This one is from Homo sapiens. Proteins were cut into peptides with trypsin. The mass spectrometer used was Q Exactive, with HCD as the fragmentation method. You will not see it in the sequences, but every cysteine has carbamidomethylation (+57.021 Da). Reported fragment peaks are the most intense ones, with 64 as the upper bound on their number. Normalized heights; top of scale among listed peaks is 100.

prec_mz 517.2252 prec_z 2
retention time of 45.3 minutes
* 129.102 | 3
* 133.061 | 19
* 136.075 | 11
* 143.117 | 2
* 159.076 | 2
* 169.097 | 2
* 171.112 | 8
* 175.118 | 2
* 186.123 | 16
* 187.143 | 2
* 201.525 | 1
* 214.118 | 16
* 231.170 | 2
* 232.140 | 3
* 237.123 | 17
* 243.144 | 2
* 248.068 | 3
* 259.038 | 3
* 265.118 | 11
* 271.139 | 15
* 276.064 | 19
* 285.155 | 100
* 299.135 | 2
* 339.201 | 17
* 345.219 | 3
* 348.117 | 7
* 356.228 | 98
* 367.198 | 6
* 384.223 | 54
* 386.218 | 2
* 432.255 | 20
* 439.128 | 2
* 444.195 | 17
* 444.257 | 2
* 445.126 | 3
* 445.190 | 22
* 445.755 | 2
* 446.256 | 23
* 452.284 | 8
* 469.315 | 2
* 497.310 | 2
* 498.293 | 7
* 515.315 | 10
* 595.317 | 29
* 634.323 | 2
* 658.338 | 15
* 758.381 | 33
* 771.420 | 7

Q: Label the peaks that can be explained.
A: {"imm. Y": 136.075, "y1": 175.118, "y2": 232.140, "a2": 248.068, "b2": 276.064, "y3": 345.219, "y4": 432.255, "b3": 439.128, "y5": 595.317, "y6": 758.381}

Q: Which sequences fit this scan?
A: DCYYSIGR
ID confidence: 99%
Could also be: none

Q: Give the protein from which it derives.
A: Carboxypeptidase M (CPM, P14384), residues 137 to 144.